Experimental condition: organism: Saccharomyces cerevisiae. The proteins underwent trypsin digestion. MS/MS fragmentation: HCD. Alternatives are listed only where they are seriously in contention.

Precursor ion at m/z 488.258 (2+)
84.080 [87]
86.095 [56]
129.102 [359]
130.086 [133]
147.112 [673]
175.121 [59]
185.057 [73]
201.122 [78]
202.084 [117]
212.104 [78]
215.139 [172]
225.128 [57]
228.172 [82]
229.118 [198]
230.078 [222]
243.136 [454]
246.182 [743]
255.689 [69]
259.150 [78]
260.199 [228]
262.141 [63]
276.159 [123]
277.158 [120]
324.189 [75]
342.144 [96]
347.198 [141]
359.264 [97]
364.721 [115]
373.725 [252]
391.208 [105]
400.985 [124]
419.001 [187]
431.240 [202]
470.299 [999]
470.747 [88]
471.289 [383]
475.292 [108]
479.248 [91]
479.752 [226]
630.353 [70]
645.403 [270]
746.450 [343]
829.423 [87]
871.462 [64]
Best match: NDTGLKAEK
Probability correct: 0.99
Other possibilities: n/a
PTMs: none
Calculated monoisotopic mass: 974.5033 Da
Bond coverage: 7 of 8
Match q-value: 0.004
Precursor neutral mass: 974.501 Da
Interpreted peaks: 86.095 = immonium L/I, 129.102 = y(1)-H2O, 130.086 = y(1)-NH3, 147.112 = y(1), 202.084 = a(2), 230.078 = b(2), 276.159 = y(2), 347.198 = y(3), 364.721 = y(7)-H2O²⁺, 373.725 = y(7)²⁺, 431.240 = y(8)²⁺, 475.292 = y(4), 479.248 = p-H2O²⁺, 479.752 = p-NH3²⁺, 645.403 = y(6), 746.450 = y(7), 829.423 = b(8)